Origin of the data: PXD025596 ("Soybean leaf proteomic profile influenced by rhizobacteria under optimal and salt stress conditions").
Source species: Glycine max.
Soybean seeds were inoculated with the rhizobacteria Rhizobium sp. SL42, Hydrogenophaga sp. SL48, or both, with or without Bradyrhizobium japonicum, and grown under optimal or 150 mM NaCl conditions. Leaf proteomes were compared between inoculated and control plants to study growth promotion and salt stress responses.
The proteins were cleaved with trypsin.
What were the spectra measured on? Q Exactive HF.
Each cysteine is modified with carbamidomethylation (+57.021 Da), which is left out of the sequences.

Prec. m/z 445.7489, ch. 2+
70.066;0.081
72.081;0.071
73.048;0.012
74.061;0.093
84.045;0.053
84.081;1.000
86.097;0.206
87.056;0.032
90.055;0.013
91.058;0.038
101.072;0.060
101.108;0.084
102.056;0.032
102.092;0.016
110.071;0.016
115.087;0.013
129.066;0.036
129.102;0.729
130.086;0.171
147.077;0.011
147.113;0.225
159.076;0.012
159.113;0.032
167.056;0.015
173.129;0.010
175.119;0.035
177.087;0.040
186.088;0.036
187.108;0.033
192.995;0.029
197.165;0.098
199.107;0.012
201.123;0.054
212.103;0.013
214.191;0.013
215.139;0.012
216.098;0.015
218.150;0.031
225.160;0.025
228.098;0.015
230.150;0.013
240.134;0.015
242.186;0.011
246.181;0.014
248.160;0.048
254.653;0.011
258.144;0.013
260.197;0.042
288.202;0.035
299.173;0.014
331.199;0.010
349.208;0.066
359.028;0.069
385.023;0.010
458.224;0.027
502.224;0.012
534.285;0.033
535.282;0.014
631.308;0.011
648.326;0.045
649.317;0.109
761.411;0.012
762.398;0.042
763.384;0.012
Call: KINATDTK
Match confidence: 0.90
Next best: KINADTTK [0.05]
The order of two neighbouring residues is in doubt.
PTMs: none | Chemical formula: C37H67N11O14 | Error: -4.1 ppm | Bonds covered: 4 of 7 | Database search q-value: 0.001 | From protein: Lipoxygenase (LOC100816880, I1KUQ6) | Residues: 449-456 | Taxon: Glycine max | Observed mass: 889.483 Da | Residues the ladder does not order: N3-D6
Assignments, assuming the first:
ion	m/z
immonium T	74.061
immonium K-NH3	84.081
immonium L/I	86.097
immonium N	87.056
a1	101.108
y1-H2O	129.102
y1-NH3	130.086
y1	147.113
a2	214.191
b2-NH3	225.160
y2-H2O	230.150
b2	242.186
y2	248.160
int. INA	299.173
y6-H2O	631.308
y6	649.317
y7	762.398